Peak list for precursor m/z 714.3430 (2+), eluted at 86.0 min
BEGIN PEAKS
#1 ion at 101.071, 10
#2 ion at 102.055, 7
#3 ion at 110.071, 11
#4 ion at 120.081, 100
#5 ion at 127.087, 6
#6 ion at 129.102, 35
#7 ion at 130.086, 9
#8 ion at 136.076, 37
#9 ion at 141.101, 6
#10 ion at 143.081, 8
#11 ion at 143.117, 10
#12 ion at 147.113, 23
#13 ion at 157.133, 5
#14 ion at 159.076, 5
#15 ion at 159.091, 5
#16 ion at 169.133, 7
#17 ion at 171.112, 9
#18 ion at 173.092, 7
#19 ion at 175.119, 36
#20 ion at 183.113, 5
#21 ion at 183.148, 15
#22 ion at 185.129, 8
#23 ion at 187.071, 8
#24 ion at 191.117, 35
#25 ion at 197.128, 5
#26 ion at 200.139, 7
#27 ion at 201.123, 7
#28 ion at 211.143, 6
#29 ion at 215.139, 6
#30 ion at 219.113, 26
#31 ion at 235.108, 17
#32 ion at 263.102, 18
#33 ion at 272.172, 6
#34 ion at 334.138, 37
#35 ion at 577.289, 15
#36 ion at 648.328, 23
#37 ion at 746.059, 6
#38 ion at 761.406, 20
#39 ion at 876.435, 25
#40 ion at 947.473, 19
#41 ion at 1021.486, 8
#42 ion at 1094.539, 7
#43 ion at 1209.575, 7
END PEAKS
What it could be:
1. AFDFADLASESVR (very strong)
Modified residues: none
Chemical formula: C63H94N16O22
Mass error: -1.0 ppm
Share of listed intensity explained: 62%
Bonds covered: 8 of 12
Observed mass: 1426.671 Da
Ions assigned:
| m/z | ion |
|---|---|
| 175.119 | y1+ |
| 577.289 | y5+ |
| 648.328 | y6+ |
| 761.406 | y7+ |
| 876.435 | y8+ |
| 947.473 | y9+ |
| 1094.539 | y10+ |
| 1209.575 | y11+ |
| 219.113 | b2+ |
| 334.138 | b3+ |
| 191.117 | a2+ |
| 157.133 | int. LA-CO |
| 159.076 | int. AS |
| 185.129 | int. LA |
| 187.071 | int. AD |
| 235.108 | int. FD-CO |
| 263.102 | int. FD |
| 102.055 | imm(E) |
| 120.081 | imm(F) |

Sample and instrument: Cleavage enzyme: trypsin. Recorded on Q Exactive.